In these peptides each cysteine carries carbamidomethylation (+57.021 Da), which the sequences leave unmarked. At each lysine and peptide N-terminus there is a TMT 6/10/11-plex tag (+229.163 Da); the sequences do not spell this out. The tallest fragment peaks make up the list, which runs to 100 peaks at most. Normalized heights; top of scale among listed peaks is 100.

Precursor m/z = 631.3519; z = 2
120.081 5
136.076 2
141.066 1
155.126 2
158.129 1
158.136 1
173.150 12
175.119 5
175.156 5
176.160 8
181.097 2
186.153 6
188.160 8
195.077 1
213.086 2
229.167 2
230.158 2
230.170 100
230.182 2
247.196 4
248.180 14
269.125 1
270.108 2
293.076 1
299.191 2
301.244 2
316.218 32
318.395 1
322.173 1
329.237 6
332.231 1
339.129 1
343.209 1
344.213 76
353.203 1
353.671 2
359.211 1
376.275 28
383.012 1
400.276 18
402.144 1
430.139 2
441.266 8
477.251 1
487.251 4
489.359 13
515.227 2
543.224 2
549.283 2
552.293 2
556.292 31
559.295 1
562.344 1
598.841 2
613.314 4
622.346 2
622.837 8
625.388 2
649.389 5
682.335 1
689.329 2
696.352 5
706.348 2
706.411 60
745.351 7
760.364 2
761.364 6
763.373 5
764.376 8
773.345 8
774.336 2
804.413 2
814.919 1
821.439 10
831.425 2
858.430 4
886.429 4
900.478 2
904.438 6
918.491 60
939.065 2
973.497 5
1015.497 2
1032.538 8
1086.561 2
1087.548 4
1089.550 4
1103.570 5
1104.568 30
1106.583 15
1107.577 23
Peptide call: NPDGCLK
Estimated confidence: very high
Bonds covered: 6 of 6 | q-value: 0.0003 | Protein match: Basement membrane-specific heparan sulfate proteoglycan core protein (HSPG2, P98160) | Protein's organism: Homo sapiens | Measured neutral mass: 1260.689 Da | Residues the ladder does not order: none
Assignments:
230.170	intact tag
344.213	b1
706.411	y4
918.491	y6
316.218	a1
556.292	b3
376.275	y1
489.359	y2
821.439	y5
441.266	b2
773.345	b5
622.837	parent-17^2
745.351	a5
649.389	y3
886.429	b6
613.314	b4
858.430	a6
900.478	y6-18
213.086	int. PD
430.139	int. PDGC
804.413	y5-17
543.224	int. PDGCL
270.108	int. PDG
622.346	parent-18^2

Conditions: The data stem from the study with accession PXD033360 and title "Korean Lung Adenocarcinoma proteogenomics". The sample was taken from Homo sapiens. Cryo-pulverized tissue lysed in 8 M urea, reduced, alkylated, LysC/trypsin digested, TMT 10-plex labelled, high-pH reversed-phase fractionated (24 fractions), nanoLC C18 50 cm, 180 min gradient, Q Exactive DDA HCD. Digestion was done with trypsin. The fragmentation method was HCD, and the measurements were made on Q Exactive.